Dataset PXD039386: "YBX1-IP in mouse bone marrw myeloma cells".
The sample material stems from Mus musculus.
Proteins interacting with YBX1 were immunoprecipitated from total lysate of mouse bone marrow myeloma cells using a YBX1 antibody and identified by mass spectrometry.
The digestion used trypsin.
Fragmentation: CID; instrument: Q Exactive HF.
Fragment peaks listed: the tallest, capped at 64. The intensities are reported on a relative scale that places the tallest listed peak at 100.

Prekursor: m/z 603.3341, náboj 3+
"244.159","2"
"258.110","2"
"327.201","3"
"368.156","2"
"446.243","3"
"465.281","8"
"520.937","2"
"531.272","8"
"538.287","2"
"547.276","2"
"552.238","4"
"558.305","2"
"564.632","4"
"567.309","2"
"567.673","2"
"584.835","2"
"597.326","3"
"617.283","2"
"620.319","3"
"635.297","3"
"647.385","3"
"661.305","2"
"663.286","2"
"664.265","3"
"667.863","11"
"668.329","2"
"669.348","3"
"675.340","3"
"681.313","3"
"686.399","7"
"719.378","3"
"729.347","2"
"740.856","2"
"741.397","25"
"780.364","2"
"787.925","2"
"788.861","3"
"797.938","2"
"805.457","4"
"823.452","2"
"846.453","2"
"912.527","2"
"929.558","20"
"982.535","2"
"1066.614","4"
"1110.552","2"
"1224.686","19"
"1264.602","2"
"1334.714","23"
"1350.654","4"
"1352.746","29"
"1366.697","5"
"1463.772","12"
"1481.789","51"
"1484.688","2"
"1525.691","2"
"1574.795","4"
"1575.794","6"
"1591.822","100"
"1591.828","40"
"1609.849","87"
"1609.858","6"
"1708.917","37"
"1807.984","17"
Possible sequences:
- VVQEQGTHPK(+57.02)FQKPK | 50%
- VVQEQGTHPKFQK(+57.02)PK | 15%
- another sequence or form | 35%
Assignments for the first candidate:
"244.159","2" <?>
"258.110","2" <internal QE>
"327.201","3" <b3+>
"368.156","2" <?>
"446.243","3" <?>
"465.281","8" <y7++>
"520.937","2" <?>
"531.272","8" <?>
"538.287","2" <?>
"547.276","2" <?>
"552.238","4" <?>
"558.305","2" <internal PK(+57.02)FQ>
"564.632","4" <?>
"567.309","2" <internal HPK(+57.02)F>
"567.673","2" <?>
"584.835","2" <?>
"597.326","3" <precursor-H2O+++>
"617.283","2" <?>
"620.319","3" <?>
"635.297","3" <?>
"647.385","3" <y5+>
"661.305","2" <?>
"663.286","2" <?>
"664.265","3" <?>
"667.863","11" <?>
"668.329","2" <?>
"669.348","3" <?>
"675.340","3" <?>
"681.313","3" <?>
"686.399","7" <internal PK(+57.02)FQK>
"719.378","3" <?>
"729.347","2" <?>
"740.856","2" <?>
"741.397","25" <y12++>
"780.364","2" <?>
"787.925","2" <?>
"788.861","3" <?>
"797.938","2" <?>
"805.457","4" <?>
"823.452","2" <?>
"846.453","2" <y14-NH3++>
"912.527","2" <y7-NH3+>
"929.558","20" <y7+>
"982.535","2" <?>
"1066.614","4" <y8+>
"1110.552","2" <?>
"1224.686","19" <y10+>
"1264.602","2" <?>
"1334.714","23" <?>
"1350.654","4" <?>
"1352.746","29" <y11+>
"1366.697","5" <?>
"1463.772","12" <y12-H2O+>
"1481.789","51" <y12+>
"1484.688","2" <?>
"1525.691","2" <?>
"1574.795","4" <?>
"1575.794","6" <?>
"1591.822","100" <?>
"1591.828","40" <y13-H2O+>
"1609.849","87" <y13+>
"1609.858","6" <?>
"1708.917","37" <y14+>
"1807.984","17" <precursor+>